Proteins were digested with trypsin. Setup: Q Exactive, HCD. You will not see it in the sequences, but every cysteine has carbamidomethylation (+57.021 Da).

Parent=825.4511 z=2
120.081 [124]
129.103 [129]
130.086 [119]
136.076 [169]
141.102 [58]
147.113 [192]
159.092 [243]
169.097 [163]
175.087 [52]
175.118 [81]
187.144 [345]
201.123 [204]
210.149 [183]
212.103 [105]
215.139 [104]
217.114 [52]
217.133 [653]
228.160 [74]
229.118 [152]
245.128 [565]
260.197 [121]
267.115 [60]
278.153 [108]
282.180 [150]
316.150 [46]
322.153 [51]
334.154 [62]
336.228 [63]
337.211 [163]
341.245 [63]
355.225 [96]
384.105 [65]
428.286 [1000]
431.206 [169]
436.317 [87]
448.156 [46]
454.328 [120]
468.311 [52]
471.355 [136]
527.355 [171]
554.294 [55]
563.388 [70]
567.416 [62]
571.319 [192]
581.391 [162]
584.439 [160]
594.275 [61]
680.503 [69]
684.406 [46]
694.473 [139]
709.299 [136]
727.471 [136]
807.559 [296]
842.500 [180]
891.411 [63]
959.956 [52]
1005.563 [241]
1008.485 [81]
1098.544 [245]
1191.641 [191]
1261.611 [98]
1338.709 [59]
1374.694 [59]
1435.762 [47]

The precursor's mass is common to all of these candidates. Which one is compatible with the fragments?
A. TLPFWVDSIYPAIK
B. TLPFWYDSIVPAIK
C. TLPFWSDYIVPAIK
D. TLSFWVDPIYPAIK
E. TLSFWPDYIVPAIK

Answer: B
Tally of matched b and y ions: 8 for A, 11 for B, 9 for C, 5 for D and 6 for E.

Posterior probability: 0.99
Peak identities: 428.286 -> y4 | 187.144 -> a2 | 159.092 -> imm. W | 1005.563 -> y9 | 147.113 -> y1 | 1191.641 -> y10 | 842.500 -> y8 | 527.355 -> y5 | 431.206 -> internal PFW | 136.076 -> imm. Y | 282.180 -> internal PAI | 709.299 -> internal PFWYD | 727.471 -> y7 | 129.103 -> y1-H2O | 120.081 -> imm. F | 260.197 -> y2 | 130.086 -> y1-NH3 | 215.139 -> b2 | 594.275 -> internal PFWY | 1338.709 -> y11 | 1435.762 -> y12 | 316.150 -> internal DSI